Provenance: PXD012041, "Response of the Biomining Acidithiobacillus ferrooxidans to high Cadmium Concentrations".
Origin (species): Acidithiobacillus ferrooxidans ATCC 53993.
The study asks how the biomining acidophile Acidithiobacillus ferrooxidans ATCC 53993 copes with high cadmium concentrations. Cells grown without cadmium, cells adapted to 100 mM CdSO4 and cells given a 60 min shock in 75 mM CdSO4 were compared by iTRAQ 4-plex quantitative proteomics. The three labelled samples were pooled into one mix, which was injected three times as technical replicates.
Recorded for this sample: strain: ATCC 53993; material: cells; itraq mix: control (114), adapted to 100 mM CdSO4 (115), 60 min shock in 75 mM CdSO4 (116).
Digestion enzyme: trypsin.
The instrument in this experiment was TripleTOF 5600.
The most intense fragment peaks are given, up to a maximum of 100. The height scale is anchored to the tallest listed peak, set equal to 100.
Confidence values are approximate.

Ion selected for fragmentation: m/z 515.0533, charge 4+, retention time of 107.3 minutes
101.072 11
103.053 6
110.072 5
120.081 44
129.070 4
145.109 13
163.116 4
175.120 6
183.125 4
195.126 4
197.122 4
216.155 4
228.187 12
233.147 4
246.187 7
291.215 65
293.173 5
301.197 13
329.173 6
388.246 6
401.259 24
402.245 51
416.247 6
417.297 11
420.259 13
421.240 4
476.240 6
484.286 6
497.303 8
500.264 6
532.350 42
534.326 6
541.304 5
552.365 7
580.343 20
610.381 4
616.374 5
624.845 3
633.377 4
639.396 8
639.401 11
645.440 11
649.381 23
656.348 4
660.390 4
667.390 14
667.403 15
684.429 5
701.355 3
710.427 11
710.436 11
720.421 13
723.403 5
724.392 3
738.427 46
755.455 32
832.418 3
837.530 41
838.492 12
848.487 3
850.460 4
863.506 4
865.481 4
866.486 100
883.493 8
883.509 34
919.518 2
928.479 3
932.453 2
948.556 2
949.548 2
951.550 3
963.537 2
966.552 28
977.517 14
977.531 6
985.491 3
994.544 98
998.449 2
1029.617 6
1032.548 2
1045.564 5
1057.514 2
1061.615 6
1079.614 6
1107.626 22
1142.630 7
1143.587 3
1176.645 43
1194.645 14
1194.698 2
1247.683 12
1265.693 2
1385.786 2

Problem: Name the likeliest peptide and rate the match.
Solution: [+144.1021]-K[+144.1021]YSAQQISAFILQK[+144.1021]
Match confidence: secure

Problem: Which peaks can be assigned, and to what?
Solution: y1+ +K[+144.1021] = 291.215 | y3+ +LQ = 532.350 | y4+ +I = 645.440 | y10++ = 660.390 | b1+ +[+144.1021]-K[+144.1021] = 417.297 | b3+ +YS = 667.403 | b4+ +A = 738.427 | b5+ +Q = 866.486 | b6+ +Q = 994.544 | b7+ +I = 1107.626 | b8+ +S = 1194.645 | b9+ +A = 1265.693 | y2-H2O+ = 401.259 | y2-NH3+ = 402.245 | y5-NH3++ = 388.246 | b3-H2O+ = 649.381 | b4-H2O+ = 720.421 | b5-H2O+ = 848.487 | b6-NH3+ = 977.531 | b8-H2O+ = 1176.645 | b9-H2O+ = 1247.683 | b9-NH3++ = 624.845 | a2+ = 552.365 | a3+ = 639.401 | a4+ = 710.436 | a5+ = 838.492 | a6+ = 966.552 | Imm-F = 120.081 | cleaved tag = 145.109